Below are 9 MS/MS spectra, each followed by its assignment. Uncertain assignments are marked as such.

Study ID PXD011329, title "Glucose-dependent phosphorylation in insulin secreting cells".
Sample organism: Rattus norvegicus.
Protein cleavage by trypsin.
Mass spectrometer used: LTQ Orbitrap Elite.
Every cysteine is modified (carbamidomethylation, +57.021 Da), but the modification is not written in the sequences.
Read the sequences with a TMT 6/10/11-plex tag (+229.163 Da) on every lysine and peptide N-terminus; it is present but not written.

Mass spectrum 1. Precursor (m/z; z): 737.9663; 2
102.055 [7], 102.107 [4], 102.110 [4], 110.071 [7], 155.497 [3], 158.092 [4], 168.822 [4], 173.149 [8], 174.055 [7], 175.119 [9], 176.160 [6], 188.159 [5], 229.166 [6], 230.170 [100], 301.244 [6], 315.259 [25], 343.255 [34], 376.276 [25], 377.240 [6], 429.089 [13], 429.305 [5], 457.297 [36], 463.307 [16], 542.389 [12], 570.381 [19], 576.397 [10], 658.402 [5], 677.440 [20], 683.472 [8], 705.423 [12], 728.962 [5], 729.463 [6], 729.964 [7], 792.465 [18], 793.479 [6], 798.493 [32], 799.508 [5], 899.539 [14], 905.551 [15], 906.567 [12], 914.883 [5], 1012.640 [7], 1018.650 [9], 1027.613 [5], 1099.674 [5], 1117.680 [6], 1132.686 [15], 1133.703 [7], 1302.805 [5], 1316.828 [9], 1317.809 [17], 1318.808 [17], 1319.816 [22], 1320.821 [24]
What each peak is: 230.17 is cleaved tag, 457.30 is b2, 343.26 is b1, 798.49 is b5, 315.26 is a1, 376.28 is y1, 677.44 is y4, 570.38 is b3, 792.47 is y5, 463.31 is y2, 1132.69 is y8, 905.55 is y6, 899.54 is b6, 542.39 is a3, 576.40 is y3, 683.47 is b4, 729.96 is p-H2O²⁺ 2nd isotope, 729.46 is p-H2O²⁺ isotope, 728.96 is p-H2O²⁺, 429.31 is a2
First choice: LNILDTLSK
Probability correct: 0.99
Also possible: none
PTMs: only the fixed ones
Explained intensity: 60%
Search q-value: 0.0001
Source protein: 26S proteasome non-ATPase regulatory subunit 2 (Psmd2, Q4FZT9)
Species: Rattus norvegicus
Order taken from the database: none

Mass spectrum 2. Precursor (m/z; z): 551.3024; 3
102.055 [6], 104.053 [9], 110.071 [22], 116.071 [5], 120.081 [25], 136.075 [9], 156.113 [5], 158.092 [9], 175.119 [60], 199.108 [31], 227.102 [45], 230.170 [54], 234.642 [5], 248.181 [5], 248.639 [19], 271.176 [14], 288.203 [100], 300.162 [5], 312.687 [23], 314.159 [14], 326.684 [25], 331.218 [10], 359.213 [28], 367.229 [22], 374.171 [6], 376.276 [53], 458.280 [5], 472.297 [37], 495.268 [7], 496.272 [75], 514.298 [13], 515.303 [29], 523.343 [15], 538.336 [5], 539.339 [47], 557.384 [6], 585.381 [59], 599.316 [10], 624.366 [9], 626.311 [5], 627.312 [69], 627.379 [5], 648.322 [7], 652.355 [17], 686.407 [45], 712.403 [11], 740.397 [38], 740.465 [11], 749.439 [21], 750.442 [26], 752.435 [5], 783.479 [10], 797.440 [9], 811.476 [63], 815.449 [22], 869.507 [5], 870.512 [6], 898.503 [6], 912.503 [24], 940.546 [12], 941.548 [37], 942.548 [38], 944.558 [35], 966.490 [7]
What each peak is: 496.27 is b2, 627.31 is b3, 230.17 is cleaved tag, 376.28 is y1, 539.34 is y2, 686.41 is y3, 740.40 is b4, 120.08 is F immonium, 912.50 is y5, 367.23 is b1, 110.07 is H immonium, 815.45 is y4, 248.64 is b2²⁺, 314.16 is b3²⁺, 712.40 is a4, 599.32 is a3, 797.44 is y4-H2O, 104.05 is M immonium, 136.08 is Y immonium, 966.49 is b6, 374.17 is int PEF, 102.06 is E immonium
First choice: HEMLPEFYK
Probability correct: 0.99
Also possible: none
PTMs: only the fixed ones
Explained intensity: 41%
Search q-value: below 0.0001
Source protein: Cullin-associated NEDD8-dissociated protein 1 (Cand1, P97536)
Species: Rattus norvegicus
Order taken from the database: none

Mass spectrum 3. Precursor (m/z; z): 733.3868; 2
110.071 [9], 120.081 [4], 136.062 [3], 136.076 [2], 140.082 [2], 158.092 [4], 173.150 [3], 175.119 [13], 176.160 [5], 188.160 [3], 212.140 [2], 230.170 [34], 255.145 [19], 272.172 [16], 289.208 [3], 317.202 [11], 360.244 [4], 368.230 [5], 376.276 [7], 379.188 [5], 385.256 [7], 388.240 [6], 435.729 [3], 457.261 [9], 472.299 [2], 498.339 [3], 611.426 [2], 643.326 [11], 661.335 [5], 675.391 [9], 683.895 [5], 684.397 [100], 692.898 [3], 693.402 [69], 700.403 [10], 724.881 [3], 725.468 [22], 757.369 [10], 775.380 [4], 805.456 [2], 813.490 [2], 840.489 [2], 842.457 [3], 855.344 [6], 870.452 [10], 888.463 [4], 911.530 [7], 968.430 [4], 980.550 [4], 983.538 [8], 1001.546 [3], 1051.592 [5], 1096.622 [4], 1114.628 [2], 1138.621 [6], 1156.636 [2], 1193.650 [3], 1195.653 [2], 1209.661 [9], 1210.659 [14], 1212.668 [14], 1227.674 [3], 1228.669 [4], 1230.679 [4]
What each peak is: 684.40 is p-H3PO4²⁺, 230.17 is cleaved tag, 725.47 is y6, 255.15 is y2-NH3, 272.17 is y2, 175.12 is y1, 643.33 is b5-H3PO4, 317.20 is b1, 870.45 is b7-H3PO4, 757.37 is b6-H3PO4, 457.26 is b3-H3PO4, 983.54 is b8-H3PO4, 385.26 is y3, 911.53 is y8, 388.24 is b2, 855.34 is b6, 368.23 is y3-NH3, 1051.59 is y10-H3PO4, 360.24 is a2, 968.43 is b7, 158.09 is y1-NH3, 980.55 is y9-H3PO4, 1096.62 is b9-H3PO4, 289.21 is a1, 498.34 is y4, 611.43 is y5, 840.49 is y7
First choice: SAS(+79.97)ADNLILPR
Probability correct: 0.99
Also possible: none
PTMs: phosphorylation on S3
Explained intensity: 58%
Order taken from the database: none

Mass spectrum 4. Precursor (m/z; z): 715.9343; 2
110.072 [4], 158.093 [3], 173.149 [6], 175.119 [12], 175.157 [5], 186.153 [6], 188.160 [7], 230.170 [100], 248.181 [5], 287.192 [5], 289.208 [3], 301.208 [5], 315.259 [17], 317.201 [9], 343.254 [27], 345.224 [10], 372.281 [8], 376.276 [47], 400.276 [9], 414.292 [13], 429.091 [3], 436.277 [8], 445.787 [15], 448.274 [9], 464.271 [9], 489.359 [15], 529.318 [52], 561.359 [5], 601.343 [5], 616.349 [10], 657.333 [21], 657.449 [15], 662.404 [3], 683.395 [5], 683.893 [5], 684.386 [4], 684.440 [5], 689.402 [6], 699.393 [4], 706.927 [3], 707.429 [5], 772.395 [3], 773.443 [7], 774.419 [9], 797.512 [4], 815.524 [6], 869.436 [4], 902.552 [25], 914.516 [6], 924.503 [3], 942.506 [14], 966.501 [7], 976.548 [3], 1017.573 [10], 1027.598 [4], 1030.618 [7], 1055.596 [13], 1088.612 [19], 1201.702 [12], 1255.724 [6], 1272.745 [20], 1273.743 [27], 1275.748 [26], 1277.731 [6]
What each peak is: 230.17 is cleaved tag, 529.32 is b3, 376.28 is y1, 343.25 is b1, 902.55 is y7, 1088.61 is y9, 315.26 is a1, 657.45 is y4, 489.36 is y2, 942.51 is b8, 1055.60 is b9, 414.29 is b2, 1017.57 is y8, 616.35 is b4, 774.42 is b6, 815.52 is y6, 914.52 is a8, 707.43 is p-H2O²⁺ isotope, 797.51 is y6-H2O, 1027.60 is a9, 699.39 is b5-H2O, 924.50 is b8-H2O, 706.93 is p-H2O²⁺
First choice: LADSTGPALK
Probability correct: 0.99
Also possible: none
PTMs: only the fixed ones
Explained intensity: 56%
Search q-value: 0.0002
Source protein: Septin 9 (Septin9, A0ABK0LMP6)
Species: Rattus norvegicus
Order taken from the database: T5-G6, P7-A8

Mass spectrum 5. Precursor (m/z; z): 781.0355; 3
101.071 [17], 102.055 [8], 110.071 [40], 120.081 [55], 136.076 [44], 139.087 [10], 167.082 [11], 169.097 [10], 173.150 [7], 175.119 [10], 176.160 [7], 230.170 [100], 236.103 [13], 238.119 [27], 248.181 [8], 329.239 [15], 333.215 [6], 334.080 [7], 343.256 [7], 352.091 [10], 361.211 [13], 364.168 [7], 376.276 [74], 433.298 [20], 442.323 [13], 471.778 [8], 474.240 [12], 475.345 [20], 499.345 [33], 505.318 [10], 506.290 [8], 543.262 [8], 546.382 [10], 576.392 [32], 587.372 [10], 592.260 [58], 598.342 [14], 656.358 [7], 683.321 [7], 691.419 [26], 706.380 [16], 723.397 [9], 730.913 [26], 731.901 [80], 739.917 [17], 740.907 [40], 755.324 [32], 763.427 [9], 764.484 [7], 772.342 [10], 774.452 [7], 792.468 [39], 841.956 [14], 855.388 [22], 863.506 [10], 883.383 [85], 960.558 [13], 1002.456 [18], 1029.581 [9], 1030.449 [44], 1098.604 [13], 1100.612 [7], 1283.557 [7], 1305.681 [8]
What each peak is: 230.17 is cleaved tag, 883.38 is b5, 376.28 is y1, 592.26 is b3, 120.08 is F immonium, 136.08 is Y immonium, 1030.45 is b6, 792.47 is y5, 755.32 is b4, 576.39 is y3, 691.42 is y4, 855.39 is a5, 475.35 is y2, 1002.46 is a6, 101.07 is Q immonium, 960.56 is y7, 863.51 is y6, 169.10 is int PA, 352.09 is int PSS(+79.97), 1029.58 is y8-H3PO4, 471.78 is y7-H2O²⁺, 774.45 is y5-H2O, 1283.56 is b9-H3PO4, 334.08 is int PSS(+79.97)-H2O
First choice: SCDYQFPSS(+79.97)PATDTVK
Probability correct: 0.85
Also possible: SCDYQFPS(+79.97)SPATDTVK, 0.10
The doubt is over which residue is modified.
PTMs: phosphorylation on S9
Explained intensity: 56%
Order taken from the database: S1-D3, P7-S9

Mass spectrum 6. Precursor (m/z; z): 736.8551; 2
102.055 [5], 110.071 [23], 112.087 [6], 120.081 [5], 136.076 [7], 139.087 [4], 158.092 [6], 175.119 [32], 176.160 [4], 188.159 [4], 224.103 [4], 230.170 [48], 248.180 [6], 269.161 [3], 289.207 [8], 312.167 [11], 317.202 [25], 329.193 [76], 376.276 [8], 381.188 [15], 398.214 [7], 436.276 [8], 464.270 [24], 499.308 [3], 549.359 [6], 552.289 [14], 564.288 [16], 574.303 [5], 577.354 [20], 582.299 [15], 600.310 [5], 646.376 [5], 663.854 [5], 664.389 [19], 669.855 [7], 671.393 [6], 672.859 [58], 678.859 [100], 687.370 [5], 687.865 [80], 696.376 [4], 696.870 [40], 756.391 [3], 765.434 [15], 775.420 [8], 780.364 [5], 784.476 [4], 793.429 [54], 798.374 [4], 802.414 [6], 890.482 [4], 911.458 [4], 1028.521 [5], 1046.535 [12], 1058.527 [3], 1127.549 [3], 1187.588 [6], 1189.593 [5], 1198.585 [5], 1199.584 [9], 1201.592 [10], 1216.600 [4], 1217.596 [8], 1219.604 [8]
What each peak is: 687.87 is p-H3PO4²⁺, 329.19 is y3, 793.43 is b5, 230.17 is cleaved tag, 175.12 is y1, 317.20 is b1, 464.27 is b2, 577.35 is b3, 664.39 is b4, 582.30 is y6-H3PO4, 765.43 is a5, 1046.54 is b8-H3PO4, 312.17 is y3-NH3, 775.42 is b5-H2O, 436.28 is a2, 289.21 is a1, 398.21 is y4-H3PO4, 549.36 is a3, 158.09 is y1-NH3, 112.09 is R-NH3 immonium, 102.06 is E immonium, 646.38 is b4-H2O, 120.08 is F immonium, 911.46 is y9-H3PO4, 798.37 is y8-H3PO4, 890.48 is b6, 1058.53 is y10-H3PO4
First choice: SFLSEPSS(+79.97)PGR
Probability correct: 0.95
Also possible: none
PTMs: phosphorylation on S8
Explained intensity: 54%
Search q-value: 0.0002
Source protein: Vir like m6A methyltransferase associated (Virma, D3ZKC9)
Species: Rattus norvegicus
Order taken from the database: S7-S8, P9-G10

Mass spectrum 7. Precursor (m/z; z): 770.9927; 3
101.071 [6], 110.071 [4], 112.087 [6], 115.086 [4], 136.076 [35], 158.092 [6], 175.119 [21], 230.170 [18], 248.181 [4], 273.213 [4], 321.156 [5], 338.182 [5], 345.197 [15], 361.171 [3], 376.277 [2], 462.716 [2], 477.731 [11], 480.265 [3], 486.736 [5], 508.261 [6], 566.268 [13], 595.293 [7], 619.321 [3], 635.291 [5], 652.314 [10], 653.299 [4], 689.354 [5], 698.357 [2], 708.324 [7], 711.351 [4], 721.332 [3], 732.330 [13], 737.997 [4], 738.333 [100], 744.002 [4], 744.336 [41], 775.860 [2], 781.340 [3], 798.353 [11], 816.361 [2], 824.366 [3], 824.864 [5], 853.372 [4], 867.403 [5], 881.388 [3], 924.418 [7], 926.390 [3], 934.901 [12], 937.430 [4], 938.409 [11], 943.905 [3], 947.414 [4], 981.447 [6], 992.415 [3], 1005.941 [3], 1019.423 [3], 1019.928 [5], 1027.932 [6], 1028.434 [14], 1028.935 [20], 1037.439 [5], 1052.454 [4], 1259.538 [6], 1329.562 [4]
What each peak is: 738.33 is p-H3PO4³⁺, 136.08 is Y immonium, 175.12 is y1, 230.17 is cleaved tag, 345.20 is b1, 566.27 is y5, 934.90 is y17-H3PO4²⁺, 477.73 is y8-H3PO4²⁺, 798.35 is y7-H3PO4, 938.41 is b16-H3PO4²⁺, 652.31 is b4, 708.32 is b11²⁺, 924.42 is b7, 595.29 is b3, 1259.54 is b10, 981.45 is b8, 158.09 is y1-NH3, 508.26 is b2, 112.09 is R-NH3 immonium, 101.07 is Q immonium, 635.29 is y6-H3PO4, 321.16 is y2-NH3, 867.40 is b6, 338.18 is y2, 824.86 is b13-H3PO4²⁺ isotope, 853.37 is y16-H3PO4²⁺, 824.37 is b13-H3PO4²⁺, 881.39 is b15-H3PO4²⁺, 480.27 is a2, 721.33 is b5-H2O, 781.34 is b12-NH3²⁺
First choice: DYSGSQGGYDRYS(+79.97)GGNYR
Probability correct: 0.99
Also possible: none
PTMs: phosphorylation on S13
Explained intensity: 65%
Source protein: RNA-binding protein 3 (Rbm3, Q925G0)
Species: Rattus norvegicus
Order taken from the database: S5-Q6, Y9-D10, Y12-S13, G14-N16

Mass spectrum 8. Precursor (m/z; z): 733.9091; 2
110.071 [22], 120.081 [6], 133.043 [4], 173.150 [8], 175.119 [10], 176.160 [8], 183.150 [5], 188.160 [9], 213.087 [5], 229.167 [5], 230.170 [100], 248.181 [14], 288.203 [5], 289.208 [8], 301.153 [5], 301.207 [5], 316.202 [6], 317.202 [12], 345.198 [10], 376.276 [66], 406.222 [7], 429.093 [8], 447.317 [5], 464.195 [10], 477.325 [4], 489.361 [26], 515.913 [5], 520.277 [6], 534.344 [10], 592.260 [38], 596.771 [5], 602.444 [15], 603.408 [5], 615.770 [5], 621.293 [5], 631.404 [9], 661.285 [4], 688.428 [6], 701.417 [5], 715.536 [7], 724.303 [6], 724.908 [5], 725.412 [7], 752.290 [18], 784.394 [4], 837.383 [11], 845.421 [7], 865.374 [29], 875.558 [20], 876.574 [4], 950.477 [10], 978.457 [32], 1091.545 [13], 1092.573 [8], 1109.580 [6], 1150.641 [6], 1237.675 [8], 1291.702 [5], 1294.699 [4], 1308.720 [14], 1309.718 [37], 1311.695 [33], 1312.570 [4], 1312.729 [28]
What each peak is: 230.17 is cleaved tag, 376.28 is y1, 592.26 is b3, 978.46 is b6, 865.37 is b5, 489.36 is y2, 875.56 is y5, 602.44 is y3, 1091.55 is b7, 317.20 is a1, 837.38 is a5, 345.20 is b1, 725.41 is p-H2O²⁺ isotope, 724.91 is p-H2O²⁺, 661.29 is b4-H2O, 133.04 is C(cam) immonium
First choice: DSCSWLLK
Probability correct: 0.95
Also possible: none
PTMs: only the fixed ones
Explained intensity: 48%
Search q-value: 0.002
Order taken from the database: S2-C3, S4-W5

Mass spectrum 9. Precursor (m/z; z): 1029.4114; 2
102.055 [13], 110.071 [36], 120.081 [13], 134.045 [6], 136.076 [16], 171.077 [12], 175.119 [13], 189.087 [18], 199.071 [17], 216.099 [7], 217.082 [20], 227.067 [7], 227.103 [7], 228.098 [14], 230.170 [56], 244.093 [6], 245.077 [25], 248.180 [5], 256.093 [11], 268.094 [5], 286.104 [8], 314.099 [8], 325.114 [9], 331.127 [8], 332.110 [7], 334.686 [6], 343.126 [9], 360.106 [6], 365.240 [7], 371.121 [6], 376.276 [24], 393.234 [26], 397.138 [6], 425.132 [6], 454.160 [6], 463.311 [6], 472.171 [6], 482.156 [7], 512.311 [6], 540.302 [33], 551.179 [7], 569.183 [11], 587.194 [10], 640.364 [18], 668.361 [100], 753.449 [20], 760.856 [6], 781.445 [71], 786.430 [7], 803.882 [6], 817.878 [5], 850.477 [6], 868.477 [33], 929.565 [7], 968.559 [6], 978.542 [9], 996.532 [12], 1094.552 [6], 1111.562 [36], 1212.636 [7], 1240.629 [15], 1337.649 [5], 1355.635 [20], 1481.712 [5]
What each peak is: 668.36 is b3, 781.45 is b4, 230.17 is cleaved tag, 1111.56 is b7, 868.48 is b5, 540.30 is b2, 393.23 is b1, 245.08 is y2-H2O, 217.08 is int SE, 753.45 is a4, 1355.64 is b9, 189.09 is int SE-CO, 640.36 is a3, 199.07 is int SE-H2O, 136.08 is Y immonium, 120.08 is F immonium, 102.06 is E immonium, 996.53 is b6, 331.13 is int SQD, 365.24 is a1, 216.10 is int SQ, 332.11 is y3-H3PO4, 244.09 is int QD, 512.31 is a2, 134.05 is y1, 360.11 is int DED
First choice: YFQISQDEDGSES(+79.97)ED
Probability correct: 0.50
Also possible: YFQISQDEDGS(+79.97)ESED, 0.50
The doubt is over which residue is modified.